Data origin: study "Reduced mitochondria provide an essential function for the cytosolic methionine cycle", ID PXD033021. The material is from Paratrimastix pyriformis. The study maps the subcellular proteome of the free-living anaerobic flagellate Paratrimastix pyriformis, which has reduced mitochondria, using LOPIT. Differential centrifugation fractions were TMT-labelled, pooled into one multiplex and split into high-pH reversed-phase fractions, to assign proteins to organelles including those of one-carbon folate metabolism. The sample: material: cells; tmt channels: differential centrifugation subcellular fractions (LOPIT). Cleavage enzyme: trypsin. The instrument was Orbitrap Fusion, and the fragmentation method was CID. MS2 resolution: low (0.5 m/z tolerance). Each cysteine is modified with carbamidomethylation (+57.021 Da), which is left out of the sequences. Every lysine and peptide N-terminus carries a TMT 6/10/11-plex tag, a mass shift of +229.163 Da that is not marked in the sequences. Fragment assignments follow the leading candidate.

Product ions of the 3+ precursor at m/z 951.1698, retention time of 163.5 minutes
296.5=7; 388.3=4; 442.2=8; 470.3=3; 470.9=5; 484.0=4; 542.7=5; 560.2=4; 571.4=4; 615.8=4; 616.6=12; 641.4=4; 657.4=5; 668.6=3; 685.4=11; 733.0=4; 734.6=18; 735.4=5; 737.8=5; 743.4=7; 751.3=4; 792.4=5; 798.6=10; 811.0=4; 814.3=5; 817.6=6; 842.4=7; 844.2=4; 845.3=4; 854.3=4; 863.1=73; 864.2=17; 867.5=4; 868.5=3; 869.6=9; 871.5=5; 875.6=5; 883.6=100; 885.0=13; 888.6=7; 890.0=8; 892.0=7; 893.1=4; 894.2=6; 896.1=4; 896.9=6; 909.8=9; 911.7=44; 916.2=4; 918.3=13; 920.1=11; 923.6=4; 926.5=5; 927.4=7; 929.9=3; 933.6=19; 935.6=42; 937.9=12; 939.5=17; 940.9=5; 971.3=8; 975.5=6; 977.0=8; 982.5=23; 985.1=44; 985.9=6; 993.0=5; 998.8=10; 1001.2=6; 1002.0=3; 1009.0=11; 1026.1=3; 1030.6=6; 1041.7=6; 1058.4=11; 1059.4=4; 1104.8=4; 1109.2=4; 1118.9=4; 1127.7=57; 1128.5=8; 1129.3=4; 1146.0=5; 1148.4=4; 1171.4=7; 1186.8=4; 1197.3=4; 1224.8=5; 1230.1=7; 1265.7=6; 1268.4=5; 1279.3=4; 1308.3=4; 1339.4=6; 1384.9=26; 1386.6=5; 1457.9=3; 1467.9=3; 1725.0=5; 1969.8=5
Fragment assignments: y4 388.3; y9++ 442.2; b3 571.4; y6 616.6; b4 685.4; y14++ 734.6; b5 798.6; y16++ 863.1; y9 883.6; b6 911.7; b14++ 935.6; y18++ 971.3; y10 982.5; b15++ 985.1; b7 998.8; b18++ 1118.9; b8 1127.7; b8 isotope 1128.5; b9 1224.8; b21++ 1268.4; b23++ 1339.4; b10 1384.9; y14 1467.9; y16 1725.0
Peptide matches:
#1 ELVNLLSEPCPECVVPGLDLAAAR: high, 99%
PTMs: only the fixed ones
Matched intensity: 53%
Protein match: Acetyl-CoA synthetase (PAPYR_1269, A0ABQ8UX06)
Position in protein: 585-608
Taxon: Paratrimastix pyriformis
Peptide ends: one end was not made by the enzyme
Residues the ladder does not order: E1-V3, P11-V14, P16-L18, D19-L20